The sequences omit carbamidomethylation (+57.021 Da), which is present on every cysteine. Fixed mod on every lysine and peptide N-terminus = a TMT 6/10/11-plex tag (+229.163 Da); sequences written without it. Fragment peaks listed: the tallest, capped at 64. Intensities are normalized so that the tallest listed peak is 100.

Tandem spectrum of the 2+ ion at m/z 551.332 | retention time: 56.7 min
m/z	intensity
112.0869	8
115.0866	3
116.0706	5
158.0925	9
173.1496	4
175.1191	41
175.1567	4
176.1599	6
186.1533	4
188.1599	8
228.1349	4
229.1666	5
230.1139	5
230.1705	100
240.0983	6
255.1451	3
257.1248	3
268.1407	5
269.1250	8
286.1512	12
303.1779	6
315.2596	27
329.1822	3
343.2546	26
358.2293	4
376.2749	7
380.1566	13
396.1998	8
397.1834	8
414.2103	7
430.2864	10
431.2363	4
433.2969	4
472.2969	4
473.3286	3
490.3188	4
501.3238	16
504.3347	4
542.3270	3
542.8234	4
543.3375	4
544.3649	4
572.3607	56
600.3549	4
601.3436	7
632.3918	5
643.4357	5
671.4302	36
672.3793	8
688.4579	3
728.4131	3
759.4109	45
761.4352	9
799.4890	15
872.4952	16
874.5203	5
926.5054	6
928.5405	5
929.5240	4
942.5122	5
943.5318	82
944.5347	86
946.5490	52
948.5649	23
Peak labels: y_1 +R 175.1191 | y_2 +Q 303.1779 | y_3 +Q 431.2363 | y_5 +AV 601.3436 | y_6 +A 672.3793 | y_7 +S 759.4109 | b_1 +I 343.2546 | b_2 +S 430.2864 | b_3 +A 501.3238 | b_4 +A 572.3607 | b_5 +V 671.4302 | b_6 +Q 799.4890 | y_1-NH3 158.0925 | y_2-NH3 286.1512 | y_3-NH3 414.2103 | a_1 315.2596 | a_3 473.3286 | a_4 544.3649 | a_5 643.4357 | prec-H2O++ 542.3270 | prec-NH3++ 542.8234 | int SAA 230.1139 | int SAAV 329.1822 | Imm-R-NH3 112.0869 | intact tag 230.1705
Putative peptide: ISAAVQQR
How sure: secure, 99%
Calculated monoisotopic mass: 1100.6505 Da; Source protein: NAD(P)H-quinone oxidoreductase subunit 1 (ndhA, Q31NJ6); Location: 55-62; Measured neutral mass: 1100.649 Da

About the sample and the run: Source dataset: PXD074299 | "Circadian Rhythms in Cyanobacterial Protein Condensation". The sample comes from Synechococcus elongatus PCC 7942 = FACHB-805. Experimental condition: strain: PCC 7942; time: dusk; extract: insoluble pellet fraction. The digestion used trypsin. The peptide ions were fragmented by HCD; the mass spectrometer was Orbitrap Fusion Lumos.